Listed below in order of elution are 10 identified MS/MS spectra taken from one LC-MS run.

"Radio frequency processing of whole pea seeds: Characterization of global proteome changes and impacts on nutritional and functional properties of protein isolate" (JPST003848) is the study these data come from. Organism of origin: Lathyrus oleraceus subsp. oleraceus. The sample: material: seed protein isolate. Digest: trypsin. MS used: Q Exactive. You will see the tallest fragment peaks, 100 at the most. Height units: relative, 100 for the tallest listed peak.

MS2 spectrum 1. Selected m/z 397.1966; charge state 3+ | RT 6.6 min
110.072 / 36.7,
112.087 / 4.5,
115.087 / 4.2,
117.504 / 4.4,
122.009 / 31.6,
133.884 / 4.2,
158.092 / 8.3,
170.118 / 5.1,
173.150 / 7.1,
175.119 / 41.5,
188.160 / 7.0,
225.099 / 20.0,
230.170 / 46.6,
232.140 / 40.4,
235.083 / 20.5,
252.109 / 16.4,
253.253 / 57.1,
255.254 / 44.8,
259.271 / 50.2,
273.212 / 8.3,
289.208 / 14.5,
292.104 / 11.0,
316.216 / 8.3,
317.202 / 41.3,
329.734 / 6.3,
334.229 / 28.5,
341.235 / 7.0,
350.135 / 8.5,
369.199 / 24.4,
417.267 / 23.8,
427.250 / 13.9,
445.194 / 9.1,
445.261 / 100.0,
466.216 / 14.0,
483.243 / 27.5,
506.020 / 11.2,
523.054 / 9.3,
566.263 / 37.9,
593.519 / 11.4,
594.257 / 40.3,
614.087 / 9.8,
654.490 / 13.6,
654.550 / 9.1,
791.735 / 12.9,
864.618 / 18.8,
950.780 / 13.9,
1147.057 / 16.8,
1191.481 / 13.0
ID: [+229.1629]-SQC[+45.9877]INHGR
Estimated confidence: 90%
Other possibilities: none in contention
Peak assignments:
| m/z | ion |
|---|---|
| 110.072 | imm H |
| 112.087 | imm R-NH3 |
| 158.092 | y1-NH3 |
| 175.119 | y1 |
| 230.170 | intact tag |
| 232.140 | y2 |
| 252.109 | int. NH |
| 289.208 | a1 |
| 317.202 | b1 |
| 369.199 | y3 |
| 417.267 | a2 |
| 427.250 | b2-H2O |
| 445.261 | b2 |
| 466.216 | y4-NH3 |
| 483.243 | y4 |
| 566.263 | a3 |
| 594.257 | b3 |

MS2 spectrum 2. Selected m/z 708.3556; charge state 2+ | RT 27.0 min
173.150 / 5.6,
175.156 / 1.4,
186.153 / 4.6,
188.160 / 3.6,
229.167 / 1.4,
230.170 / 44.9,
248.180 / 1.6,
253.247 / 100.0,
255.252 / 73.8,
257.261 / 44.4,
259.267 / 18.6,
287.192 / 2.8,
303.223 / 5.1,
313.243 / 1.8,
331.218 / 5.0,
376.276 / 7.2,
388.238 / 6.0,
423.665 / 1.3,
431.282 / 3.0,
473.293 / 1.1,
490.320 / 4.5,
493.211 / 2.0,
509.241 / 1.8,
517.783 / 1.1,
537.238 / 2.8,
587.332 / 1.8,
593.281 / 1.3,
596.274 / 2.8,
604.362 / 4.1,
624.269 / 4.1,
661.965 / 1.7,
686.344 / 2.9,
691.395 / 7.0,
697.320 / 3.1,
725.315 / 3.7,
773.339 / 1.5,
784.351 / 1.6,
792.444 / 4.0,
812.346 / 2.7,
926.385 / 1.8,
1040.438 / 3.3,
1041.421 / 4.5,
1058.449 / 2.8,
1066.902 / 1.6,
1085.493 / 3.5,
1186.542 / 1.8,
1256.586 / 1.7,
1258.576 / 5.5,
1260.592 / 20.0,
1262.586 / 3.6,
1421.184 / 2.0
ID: [+229.1629]-TGC[+45.9877]STSNNK[+229.1629]
Estimated confidence: 90%
Other possibilities: none in contention
Peak assignments:
| m/z | ion |
|---|---|
| 230.170 | intact tag |
| 303.223 | a1 |
| 331.218 | b1 |
| 376.276 | y1 |
| 388.238 | b2 |
| 473.293 | y2-NH3 |
| 490.320 | y2 |
| 509.241 | a3 |
| 537.238 | b3 |
| 587.332 | y3-NH3 |
| 596.274 | a4 |
| 604.362 | y3 |
| 624.269 | b4 |
| 691.395 | y4 |
| 697.320 | a5 |
| 725.315 | b5 |
| 784.351 | a6 |
| 792.444 | y5 |
| 812.346 | b6 |
| 926.385 | b7 |
| 1040.438 | b8 |
| 1085.493 | y8 |

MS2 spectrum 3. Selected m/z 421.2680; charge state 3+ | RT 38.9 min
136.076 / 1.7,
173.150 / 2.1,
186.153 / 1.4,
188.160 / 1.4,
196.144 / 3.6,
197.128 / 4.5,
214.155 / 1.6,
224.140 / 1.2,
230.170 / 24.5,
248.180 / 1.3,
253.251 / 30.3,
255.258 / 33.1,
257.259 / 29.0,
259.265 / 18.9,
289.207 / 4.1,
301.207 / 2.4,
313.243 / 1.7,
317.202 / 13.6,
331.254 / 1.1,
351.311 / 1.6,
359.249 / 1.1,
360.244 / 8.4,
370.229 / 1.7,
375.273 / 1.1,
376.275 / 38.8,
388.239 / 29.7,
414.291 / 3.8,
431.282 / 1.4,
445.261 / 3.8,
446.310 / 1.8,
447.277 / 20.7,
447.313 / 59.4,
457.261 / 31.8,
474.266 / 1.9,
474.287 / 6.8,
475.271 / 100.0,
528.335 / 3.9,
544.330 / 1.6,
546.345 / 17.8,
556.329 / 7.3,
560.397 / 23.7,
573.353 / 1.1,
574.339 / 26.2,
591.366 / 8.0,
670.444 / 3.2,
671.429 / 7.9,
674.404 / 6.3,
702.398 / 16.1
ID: (+229.16)-SASVQLAK(+229.16)
Estimated confidence: 99%
Other possibilities: none in contention
Elemental formula: C50[13C]8H102N12[15N]2O16
Precursor mass error: +1.1 ppm
Peak assignments:
| m/z | ion |
|---|---|
| 230.170 | intact tag |
| 289.207 | a1 |
| 317.202 | b1 |
| 359.249 | y1-NH3 |
| 360.244 | a2 |
| 370.229 | b2-H2O |
| 376.275 | y1 |
| 388.239 | b2 |
| 447.277 | a3 |
| 447.313 | y2 |
| 457.261 | b3-H2O |
| 475.271 | b3 |
| 546.345 | a4 |
| 556.329 | b4-H2O |
| 560.397 | y3 |
| 574.339 | b4 |
| 670.444 | y4-H2O |
| 671.429 | y4-NH3 |
| 674.404 | a5 |
| 702.398 | b5 |

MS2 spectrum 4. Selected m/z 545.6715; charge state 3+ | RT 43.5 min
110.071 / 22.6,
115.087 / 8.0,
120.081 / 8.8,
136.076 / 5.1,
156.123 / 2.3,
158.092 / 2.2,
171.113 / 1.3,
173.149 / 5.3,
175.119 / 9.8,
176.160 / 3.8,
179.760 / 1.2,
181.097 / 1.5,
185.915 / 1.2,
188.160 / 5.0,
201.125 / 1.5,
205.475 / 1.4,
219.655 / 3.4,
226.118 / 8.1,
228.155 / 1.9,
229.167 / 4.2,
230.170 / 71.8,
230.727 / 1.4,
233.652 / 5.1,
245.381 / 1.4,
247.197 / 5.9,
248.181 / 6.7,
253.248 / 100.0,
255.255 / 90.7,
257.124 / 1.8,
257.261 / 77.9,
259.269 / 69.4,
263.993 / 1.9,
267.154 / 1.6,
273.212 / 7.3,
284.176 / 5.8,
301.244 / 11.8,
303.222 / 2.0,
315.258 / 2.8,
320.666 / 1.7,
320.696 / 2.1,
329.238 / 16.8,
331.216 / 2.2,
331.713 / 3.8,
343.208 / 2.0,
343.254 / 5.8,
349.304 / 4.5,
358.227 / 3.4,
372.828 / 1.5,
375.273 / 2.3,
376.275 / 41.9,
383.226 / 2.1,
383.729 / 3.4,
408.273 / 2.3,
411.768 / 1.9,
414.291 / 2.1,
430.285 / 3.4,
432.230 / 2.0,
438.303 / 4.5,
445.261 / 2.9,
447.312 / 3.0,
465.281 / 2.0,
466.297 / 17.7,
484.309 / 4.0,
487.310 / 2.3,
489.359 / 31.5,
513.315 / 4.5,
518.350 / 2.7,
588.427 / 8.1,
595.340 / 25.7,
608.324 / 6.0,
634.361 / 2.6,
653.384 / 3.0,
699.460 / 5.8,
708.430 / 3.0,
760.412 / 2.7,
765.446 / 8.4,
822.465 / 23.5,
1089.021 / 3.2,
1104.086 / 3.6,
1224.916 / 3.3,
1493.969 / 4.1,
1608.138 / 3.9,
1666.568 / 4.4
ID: (+229.16)-VHELGGPQVLK(+229.16)
Estimated confidence: 99%
Other possibilities: none in contention
Elemental formula: C69[13C]8H129N17[15N]2O19
Precursor mass error: +0.3 ppm
Peak assignments:
| m/z | ion |
|---|---|
| 110.071 | imm H |
| 230.170 | intact tag |
| 233.652 | b2++ |
| 301.244 | a1 |
| 329.238 | b1 |
| 376.275 | y1 |
| 383.226 | b5++ |
| 438.303 | a2 |
| 466.297 | b2 |
| 489.359 | y2 |
| 588.427 | y3 |
| 595.340 | b3 |
| 699.460 | y4-NH3 |
| 708.430 | b4 |
| 765.446 | b5 |
| 822.465 | b6 |

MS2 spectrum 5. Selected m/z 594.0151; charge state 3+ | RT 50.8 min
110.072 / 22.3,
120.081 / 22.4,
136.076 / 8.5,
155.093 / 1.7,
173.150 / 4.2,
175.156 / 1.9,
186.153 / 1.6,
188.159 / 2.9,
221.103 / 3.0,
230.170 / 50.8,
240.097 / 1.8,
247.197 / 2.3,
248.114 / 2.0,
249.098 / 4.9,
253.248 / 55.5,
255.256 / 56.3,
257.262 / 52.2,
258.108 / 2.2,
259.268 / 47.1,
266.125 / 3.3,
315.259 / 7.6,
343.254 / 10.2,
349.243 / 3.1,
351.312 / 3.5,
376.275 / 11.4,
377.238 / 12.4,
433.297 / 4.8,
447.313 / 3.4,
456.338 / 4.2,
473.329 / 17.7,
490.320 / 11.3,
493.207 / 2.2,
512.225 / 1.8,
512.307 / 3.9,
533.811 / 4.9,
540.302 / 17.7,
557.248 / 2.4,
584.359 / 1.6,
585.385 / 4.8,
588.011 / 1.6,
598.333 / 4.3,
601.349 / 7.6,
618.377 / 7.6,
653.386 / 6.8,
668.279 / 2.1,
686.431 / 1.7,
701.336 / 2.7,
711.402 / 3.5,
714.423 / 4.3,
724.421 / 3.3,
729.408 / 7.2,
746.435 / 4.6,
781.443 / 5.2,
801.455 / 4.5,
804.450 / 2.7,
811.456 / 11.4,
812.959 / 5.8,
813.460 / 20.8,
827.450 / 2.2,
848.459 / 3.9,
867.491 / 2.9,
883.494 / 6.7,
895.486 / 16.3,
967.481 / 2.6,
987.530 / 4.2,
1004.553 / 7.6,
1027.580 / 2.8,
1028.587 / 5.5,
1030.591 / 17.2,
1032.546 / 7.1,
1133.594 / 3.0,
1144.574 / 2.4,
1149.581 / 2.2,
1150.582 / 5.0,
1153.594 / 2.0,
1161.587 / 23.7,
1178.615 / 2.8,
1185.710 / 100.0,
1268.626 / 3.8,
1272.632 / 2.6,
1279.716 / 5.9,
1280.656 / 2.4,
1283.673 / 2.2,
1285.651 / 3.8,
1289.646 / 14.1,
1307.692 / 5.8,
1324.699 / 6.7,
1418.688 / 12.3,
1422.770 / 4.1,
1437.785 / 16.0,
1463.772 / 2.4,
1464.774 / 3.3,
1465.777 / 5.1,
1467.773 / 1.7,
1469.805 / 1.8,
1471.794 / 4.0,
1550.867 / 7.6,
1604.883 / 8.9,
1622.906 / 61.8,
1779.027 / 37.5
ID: [+229.1629]-LLEESC[+45.9877]K[+229.1629]PK[+229.1629]
Estimated confidence: 90%
Other possibilities: none in contention
Peak assignments:
| m/z | ion |
|---|---|
| 230.170 | intact tag |
| 315.259 | a1 |
| 343.254 | b1 |
| 376.275 | y1 |
| 456.338 | b2 |
| 473.329 | y2 |
| 533.811 | y5++ |
| 585.385 | b3 |
| 588.011 | prec-H2O+++ |
| 598.333 | y6++ |
| 686.431 | a4 |
| 714.423 | b4 |
| 801.455 | b5 |
| 1324.699 | y7 |
| 1437.785 | y8 |

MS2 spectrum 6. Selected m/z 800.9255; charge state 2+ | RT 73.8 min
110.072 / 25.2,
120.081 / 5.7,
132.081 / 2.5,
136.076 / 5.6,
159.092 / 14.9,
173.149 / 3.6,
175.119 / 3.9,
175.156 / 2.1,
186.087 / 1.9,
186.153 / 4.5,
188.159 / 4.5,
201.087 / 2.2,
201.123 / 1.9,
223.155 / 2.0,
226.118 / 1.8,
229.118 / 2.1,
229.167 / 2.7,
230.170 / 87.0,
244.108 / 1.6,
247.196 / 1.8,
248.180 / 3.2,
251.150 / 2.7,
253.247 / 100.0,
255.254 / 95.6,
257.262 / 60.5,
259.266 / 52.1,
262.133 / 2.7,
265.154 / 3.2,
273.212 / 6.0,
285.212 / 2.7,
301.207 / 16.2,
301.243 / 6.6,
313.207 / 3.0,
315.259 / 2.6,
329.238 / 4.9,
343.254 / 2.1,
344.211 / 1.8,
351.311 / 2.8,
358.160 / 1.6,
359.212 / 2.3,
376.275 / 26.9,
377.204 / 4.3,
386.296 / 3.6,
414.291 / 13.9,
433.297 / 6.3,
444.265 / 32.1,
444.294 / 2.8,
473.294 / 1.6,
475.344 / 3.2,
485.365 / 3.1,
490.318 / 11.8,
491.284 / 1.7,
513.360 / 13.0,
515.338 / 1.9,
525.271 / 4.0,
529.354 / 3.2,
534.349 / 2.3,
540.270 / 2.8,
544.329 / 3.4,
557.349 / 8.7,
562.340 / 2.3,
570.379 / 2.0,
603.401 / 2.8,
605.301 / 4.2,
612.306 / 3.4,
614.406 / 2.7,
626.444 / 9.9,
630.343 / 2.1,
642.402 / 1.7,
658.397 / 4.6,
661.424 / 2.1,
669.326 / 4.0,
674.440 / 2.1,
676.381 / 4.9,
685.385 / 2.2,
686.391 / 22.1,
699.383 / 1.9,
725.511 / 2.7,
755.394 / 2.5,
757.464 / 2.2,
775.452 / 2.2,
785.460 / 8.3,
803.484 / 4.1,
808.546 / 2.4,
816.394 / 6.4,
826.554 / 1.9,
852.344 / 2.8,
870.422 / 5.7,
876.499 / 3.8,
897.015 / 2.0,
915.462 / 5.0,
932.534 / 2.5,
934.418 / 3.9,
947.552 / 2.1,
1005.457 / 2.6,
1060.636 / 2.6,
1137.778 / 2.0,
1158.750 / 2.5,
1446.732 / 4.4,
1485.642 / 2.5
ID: [+229.1629]-VDLEVFGSC[+45.9877]K[+229.1629]
Estimated confidence: 90%
Other possibilities: none in contention
Peak assignments:
| m/z | ion |
|---|---|
| 120.081 | imm F |
| 230.170 | intact tag |
| 301.243 | a1 |
| 329.238 | b1 |
| 376.275 | y1 |
| 444.265 | b2 |
| 525.271 | y2 |
| 529.354 | a3 |
| 557.349 | b3 |
| 612.306 | y3 |
| 658.397 | a4 |
| 669.326 | y4 |
| 686.391 | b4 |
| 757.464 | a5 |
| 785.460 | b5 |
| 816.394 | y5 |
| 915.462 | y6 |
| 932.534 | b6 |

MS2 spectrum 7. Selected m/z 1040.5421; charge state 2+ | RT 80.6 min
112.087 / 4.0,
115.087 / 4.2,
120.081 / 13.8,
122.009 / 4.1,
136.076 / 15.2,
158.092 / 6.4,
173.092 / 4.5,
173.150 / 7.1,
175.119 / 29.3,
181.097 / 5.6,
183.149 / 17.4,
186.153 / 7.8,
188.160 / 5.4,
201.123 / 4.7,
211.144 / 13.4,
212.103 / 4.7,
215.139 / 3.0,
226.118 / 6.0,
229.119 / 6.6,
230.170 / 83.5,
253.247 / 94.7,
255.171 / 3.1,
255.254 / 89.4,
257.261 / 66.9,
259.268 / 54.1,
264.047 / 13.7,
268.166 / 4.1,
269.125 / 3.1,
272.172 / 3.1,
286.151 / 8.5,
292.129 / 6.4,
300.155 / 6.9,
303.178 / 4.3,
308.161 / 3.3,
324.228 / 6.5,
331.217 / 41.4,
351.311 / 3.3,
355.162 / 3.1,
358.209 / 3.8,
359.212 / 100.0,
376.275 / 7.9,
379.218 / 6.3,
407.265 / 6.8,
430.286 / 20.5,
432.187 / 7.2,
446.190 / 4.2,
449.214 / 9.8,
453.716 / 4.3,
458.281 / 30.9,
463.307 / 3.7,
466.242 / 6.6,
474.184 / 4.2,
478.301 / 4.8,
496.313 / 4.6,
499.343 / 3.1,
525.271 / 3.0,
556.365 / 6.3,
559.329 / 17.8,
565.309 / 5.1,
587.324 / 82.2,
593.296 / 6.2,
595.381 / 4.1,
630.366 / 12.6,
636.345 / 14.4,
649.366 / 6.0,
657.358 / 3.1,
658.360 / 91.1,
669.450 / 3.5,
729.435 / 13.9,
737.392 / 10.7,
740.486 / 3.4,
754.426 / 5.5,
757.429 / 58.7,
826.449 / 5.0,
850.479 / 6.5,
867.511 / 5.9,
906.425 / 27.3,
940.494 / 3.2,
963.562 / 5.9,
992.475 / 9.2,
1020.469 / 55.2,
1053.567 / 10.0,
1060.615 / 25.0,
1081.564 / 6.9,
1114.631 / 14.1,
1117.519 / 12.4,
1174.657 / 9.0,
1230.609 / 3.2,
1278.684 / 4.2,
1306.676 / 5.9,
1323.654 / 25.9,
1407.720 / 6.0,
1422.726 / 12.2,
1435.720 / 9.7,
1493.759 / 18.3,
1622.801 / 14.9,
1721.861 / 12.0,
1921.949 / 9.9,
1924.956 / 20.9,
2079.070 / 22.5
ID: [+229.1629]-EVEAVC[+45.9877]NPIITAVYQR
Estimated confidence: 90%
Other possibilities: none in contention
Peak assignments:
| m/z | ion |
|---|---|
| 112.087 | imm R-NH3 |
| 136.076 | imm Y |
| 158.092 | y1-NH3 |
| 173.092 | int. TA |
| 175.119 | y1 |
| 183.149 | int. PI-CO |
| 201.123 | int. VE-CO |
| 211.144 | int. PI |
| 212.103 | int. NP |
| 215.139 | int. IT |
| 229.119 | int. VE |
| 230.170 | intact tag |
| 264.047 | int. C[+45.9877]N |
| 286.151 | y2-NH3 |
| 292.129 | int. YQ |
| 300.155 | int. VEA |
| 303.178 | y2 |
| 324.228 | int. PII |
| 331.217 | a1 |
| 359.212 | b1 |
| 430.286 | a2 |
| 449.214 | y3-NH3 |
| 458.281 | b2 |
| 466.242 | y3 |
| 474.184 | int. C[+45.9877]NPI |
| 496.313 | int. PIITA |
| 559.329 | a3 |
| 565.309 | y4 |
| 587.324 | b3 |
| 595.381 | int. PIITAV |
| 630.366 | a4 |
| 636.345 | y5 |
| 658.360 | b4 |
| 729.435 | a5 |
| 737.392 | y6 |
| 757.429 | b5 |
| 850.479 | y7 |
| 906.425 | b6 |
| 963.562 | y8 |
| 992.475 | a7 |
| 1020.469 | b7 |
| 1060.615 | y9 |
| 1117.519 | b8 |
| 1174.657 | y10 |
| 1230.609 | b9 |
| 1323.654 | y11 |
| 1422.726 | y12 |
| 1493.759 | y13 |
| 1622.801 | y14 |
| 1721.861 | y15 |

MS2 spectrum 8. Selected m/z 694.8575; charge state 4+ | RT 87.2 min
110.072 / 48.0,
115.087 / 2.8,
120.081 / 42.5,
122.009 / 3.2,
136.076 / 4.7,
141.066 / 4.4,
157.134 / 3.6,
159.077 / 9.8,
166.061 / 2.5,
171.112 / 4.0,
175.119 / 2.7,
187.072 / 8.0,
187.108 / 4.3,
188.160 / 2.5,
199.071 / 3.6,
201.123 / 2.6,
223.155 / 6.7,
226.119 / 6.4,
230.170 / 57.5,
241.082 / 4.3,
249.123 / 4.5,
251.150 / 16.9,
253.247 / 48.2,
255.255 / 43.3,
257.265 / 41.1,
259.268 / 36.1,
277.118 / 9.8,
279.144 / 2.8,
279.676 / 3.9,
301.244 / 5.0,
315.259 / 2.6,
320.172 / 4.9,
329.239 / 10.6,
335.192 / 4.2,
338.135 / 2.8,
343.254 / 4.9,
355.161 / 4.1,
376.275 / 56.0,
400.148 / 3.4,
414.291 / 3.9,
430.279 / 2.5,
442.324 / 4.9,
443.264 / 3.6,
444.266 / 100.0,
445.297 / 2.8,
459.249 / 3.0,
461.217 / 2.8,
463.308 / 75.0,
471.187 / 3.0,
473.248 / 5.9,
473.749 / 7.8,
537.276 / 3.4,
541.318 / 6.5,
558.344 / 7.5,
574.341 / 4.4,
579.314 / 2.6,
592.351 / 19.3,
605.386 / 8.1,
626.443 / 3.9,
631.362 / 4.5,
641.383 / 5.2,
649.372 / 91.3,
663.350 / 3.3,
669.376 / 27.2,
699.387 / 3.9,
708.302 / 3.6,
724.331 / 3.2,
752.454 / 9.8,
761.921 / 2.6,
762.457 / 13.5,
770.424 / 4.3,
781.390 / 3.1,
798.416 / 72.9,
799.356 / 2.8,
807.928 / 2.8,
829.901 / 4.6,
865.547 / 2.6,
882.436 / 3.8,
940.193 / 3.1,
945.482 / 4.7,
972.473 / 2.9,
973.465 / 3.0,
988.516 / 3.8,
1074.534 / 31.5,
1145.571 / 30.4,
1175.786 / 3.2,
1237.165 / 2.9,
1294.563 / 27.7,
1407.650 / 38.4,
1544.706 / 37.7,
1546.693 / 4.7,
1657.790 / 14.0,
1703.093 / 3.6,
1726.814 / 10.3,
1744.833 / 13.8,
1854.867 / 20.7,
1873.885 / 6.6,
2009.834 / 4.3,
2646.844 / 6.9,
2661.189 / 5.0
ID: [+229.1629]-VDPQEFEAC[+45.9877]IHLSQAALGESK[+229.1629]
Estimated confidence: 90%
Other possibilities: none in contention
Peak assignments:
| m/z | ion |
|---|---|
| 110.072 | imm H |
| 120.081 | imm F |
| 159.077 | int. GE-CO |
| 171.112 | int. LG |
| 187.072 | int. GE |
| 201.123 | int. LS |
| 223.155 | y2-H2O++ |
| 226.119 | int. PQ |
| 230.170 | intact tag |
| 249.123 | int. EF-CO |
| 251.150 | int. IH |
| 277.118 | int. EF |
| 301.244 | a1 |
| 329.239 | b1 |
| 355.161 | int. PQE |
| 376.275 | y1 |
| 400.148 | int. C[+45.9877]IH |
| 444.266 | b2 |
| 445.297 | y2-H2O |
| 463.308 | y2 |
| 471.187 | int. AC[+45.9877]IH |
| 541.318 | b3 |
| 574.341 | y3-H2O |
| 592.351 | y3 |
| 631.362 | y4-H2O |
| 641.383 | a4 |
| 649.372 | y4 |
| 669.376 | b4 |
| 762.457 | y5 |
| 770.424 | a5 |
| 781.390 | b5-NH3 |
| 798.416 | b5 |
| 945.482 | b6 |
| 1074.534 | b7 |
| 1145.571 | b8 |
| 1294.563 | b9 |
| 1407.650 | b10 |
| 1544.706 | b11 |
| 1657.790 | b12 |
| 1726.814 | b13-H2O |
| 1744.833 | b13 |
| 1854.867 | b14-H2O |

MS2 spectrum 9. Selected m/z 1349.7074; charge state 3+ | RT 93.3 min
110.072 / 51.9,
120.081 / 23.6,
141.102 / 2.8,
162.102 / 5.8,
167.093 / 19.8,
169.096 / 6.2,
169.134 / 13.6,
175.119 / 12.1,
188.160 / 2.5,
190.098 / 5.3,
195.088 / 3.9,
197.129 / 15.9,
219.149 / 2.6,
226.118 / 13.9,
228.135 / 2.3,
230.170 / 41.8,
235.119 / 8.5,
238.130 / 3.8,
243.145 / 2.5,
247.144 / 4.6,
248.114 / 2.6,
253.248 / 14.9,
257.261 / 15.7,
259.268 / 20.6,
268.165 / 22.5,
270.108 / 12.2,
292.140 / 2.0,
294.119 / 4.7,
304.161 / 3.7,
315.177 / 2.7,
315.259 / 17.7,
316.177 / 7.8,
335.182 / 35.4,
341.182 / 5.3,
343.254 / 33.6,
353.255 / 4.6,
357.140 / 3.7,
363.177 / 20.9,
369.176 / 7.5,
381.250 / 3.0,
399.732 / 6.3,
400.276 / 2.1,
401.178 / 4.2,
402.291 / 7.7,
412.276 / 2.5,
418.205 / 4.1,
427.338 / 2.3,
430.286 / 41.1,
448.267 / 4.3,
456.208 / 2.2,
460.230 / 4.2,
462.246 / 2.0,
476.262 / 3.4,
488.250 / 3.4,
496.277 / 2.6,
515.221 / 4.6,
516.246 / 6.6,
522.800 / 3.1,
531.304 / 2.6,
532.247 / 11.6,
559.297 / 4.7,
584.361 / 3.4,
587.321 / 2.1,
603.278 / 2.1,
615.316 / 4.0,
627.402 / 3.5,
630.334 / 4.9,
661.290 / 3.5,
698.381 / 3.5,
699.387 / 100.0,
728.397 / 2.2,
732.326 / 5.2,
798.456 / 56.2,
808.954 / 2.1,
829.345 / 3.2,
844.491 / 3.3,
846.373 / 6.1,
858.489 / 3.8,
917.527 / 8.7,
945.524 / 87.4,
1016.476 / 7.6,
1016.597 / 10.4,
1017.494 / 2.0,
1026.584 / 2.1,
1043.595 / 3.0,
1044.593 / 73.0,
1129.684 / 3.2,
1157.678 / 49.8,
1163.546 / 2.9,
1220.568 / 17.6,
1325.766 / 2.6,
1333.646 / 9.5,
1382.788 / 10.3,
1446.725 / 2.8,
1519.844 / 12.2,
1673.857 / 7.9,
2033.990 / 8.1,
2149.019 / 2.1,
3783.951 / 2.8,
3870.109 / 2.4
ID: (+229.16)-LSPGDVFVIPAGHPVAINASSDLNLIGFGINAENNER
Estimated confidence: 99%
Other possibilities: none in contention
Elemental formula: C177[13C]4H285N48[15N]O56
Precursor mass error: -1.5 ppm
Peak assignments:
| m/z | ion |
|---|---|
| 110.072 | imm H |
| 120.081 | imm F |
| 141.102 | int. PA-CO |
| 167.093 | int. GH-CO |
| 169.096 | int. PA |
| 169.134 | int. PV-CO |
| 175.119 | y1 |
| 195.088 | int. GH |
| 197.129 | int. PV |
| 219.149 | int. VF-CO |
| 226.118 | int. PAG |
| 228.135 | int. IN |
| 230.170 | intact tag |
| 235.119 | int. HP |
| 247.144 | int. VF |
| 268.165 | int. PVA |
| 270.108 | int. PGD |
| 292.140 | int. GHP |
| 304.161 | y2 |
| 315.259 | a1 |
| 343.254 | b1 |
| 357.140 | int. SPGD |
| 363.177 | int. PAGH |
| 369.176 | int. PGDV |
| 381.250 | int. VIPA |
| 401.178 | y3-NH3 |
| 402.291 | a2 |
| 412.276 | b2-H2O |
| 418.205 | y3 |
| 430.286 | b2 |
| 460.230 | int. PAGHP |
| 515.221 | y4-NH3 |
| 516.246 | int. PGDVF |
| 532.247 | y4 |
| 559.297 | int. PAGHPV |
| 584.361 | b4 |
| 615.316 | int. PGDVFV |
| 661.290 | y5 |
| 699.387 | b5 |
| 732.326 | y6 |
| 798.456 | b6 |
| 808.954 | b14++ |
| 829.345 | y7-NH3 |
| 846.373 | y7 |
| 858.489 | b15++ |
| 917.527 | a7 |
| 945.524 | b7 |
| 1016.476 | y9 |
| 1016.597 | a8 |
| 1017.494 | y19++ |
| 1026.584 | b8-H2O |
| 1044.593 | b8 |
| 1129.684 | a9 |
| 1157.678 | b9 |
| 1163.546 | y10 |
| 1220.568 | y11 |
| 1325.766 | b11 |
| 1333.646 | y12 |
| 1382.788 | b12 |
| 1446.725 | y13 |
| 1519.844 | b13 |
| 1673.857 | y15 |
| 2033.990 | y19 |

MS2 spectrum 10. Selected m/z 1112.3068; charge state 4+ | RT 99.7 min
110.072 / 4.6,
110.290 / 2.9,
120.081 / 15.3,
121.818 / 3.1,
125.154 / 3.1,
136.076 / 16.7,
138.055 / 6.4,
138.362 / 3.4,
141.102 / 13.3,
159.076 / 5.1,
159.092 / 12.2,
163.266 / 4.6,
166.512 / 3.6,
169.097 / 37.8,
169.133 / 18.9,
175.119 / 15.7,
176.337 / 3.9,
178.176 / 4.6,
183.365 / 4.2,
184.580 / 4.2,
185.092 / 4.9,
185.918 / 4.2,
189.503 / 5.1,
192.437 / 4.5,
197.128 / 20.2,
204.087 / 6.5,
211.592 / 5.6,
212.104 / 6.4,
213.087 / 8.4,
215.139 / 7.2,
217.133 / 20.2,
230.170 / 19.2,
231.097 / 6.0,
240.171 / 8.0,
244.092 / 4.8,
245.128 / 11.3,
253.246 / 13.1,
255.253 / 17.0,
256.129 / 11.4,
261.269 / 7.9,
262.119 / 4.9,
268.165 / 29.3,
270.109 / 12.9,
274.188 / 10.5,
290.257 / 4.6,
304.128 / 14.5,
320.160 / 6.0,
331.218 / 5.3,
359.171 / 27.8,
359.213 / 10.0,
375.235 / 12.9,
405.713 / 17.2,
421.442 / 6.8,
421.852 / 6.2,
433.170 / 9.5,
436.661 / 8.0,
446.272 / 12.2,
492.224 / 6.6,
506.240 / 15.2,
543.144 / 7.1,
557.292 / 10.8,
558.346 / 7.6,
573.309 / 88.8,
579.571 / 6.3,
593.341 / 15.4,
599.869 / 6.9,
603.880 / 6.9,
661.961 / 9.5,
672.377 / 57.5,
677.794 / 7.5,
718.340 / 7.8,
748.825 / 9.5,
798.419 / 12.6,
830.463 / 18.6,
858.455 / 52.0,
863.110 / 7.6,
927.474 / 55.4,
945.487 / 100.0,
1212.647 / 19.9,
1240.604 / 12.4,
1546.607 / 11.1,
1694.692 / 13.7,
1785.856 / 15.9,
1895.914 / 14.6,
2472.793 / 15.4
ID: (+229.16)-EVDVWSPAVYGTEVPVAPFNFQTLSQDQSNGNFFATVR
Estimated confidence: 90%
Other possibilities: none in contention
Elemental formula: C200[13C]4H298N49[15N]O62
Precursor mass error: +3.9 ppm
Peak assignments:
| m/z | ion |
|---|---|
| 120.081 | imm F |
| 136.076 | imm Y |
| 141.102 | int. PA-CO |
| 159.076 | int. GT |
| 159.092 | imm W |
| 169.097 | int. PA |
| 169.133 | int. VP-CO |
| 175.119 | y1 |
| 185.092 | int. SP |
| 197.128 | int. VP |
| 213.087 | int. TE-H2O |
| 215.139 | int. TL |
| 217.133 | int. PF-CO |
| 230.170 | intact tag |
| 231.097 | int. TE |
| 244.092 | int. QD |
| 245.128 | int. PF |
| 256.129 | int. SPA |
| 262.119 | int. FN |
| 268.165 | int. PAV |
| 274.188 | y2 |
| 320.160 | int. VYG |
| 331.218 | a1 |
| 359.171 | int. PFN |
| 359.213 | b1 |
| 375.235 | y3 |
| 446.272 | y4 |
| 506.240 | int. PFNF |
| 573.309 | b3 |
| 593.341 | y5 |
| 672.377 | b4 |
| 830.463 | a5 |
| 858.455 | b5 |
| 927.474 | b6-H2O |
| 945.487 | b6 |
| 1212.647 | b9 |
| 1240.604 | y11 |
| 1785.856 | y33-H2O++ |